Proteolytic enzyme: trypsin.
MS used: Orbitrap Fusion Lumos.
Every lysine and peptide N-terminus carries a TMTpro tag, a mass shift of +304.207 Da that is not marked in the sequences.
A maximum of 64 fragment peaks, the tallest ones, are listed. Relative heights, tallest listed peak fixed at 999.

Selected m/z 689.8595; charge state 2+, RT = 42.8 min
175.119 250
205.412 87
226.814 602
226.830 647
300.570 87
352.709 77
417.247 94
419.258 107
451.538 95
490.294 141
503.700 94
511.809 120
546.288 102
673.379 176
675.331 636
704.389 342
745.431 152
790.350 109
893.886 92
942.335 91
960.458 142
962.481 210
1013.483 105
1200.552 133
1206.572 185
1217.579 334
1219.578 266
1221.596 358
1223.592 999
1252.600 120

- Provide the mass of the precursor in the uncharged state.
  (m/z − 1.00728) × 2 = 1377.704 Da.

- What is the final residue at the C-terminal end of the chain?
  Arginine (R).

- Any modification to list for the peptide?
  No, there is none to report.

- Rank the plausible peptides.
  NAVDEEIER, 99%

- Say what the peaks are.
  175.119,y1
417.247,y3
419.258,b1
490.294,b2
546.288,y4
675.331,y5
704.389,b4
790.350,y6
960.458,y8
962.481,b6

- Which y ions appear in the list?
  y1, y3, y4, y5, y6 and y8.

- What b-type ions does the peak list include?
  b1, b2, b4 and b6.

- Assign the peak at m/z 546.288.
  The ion observed at m/z 546.288 is y4. It represents the last 4 residues (EIER), charge 1+.

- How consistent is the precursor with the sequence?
  Error in ppm: -1.2 (calculated m/z 689.8603).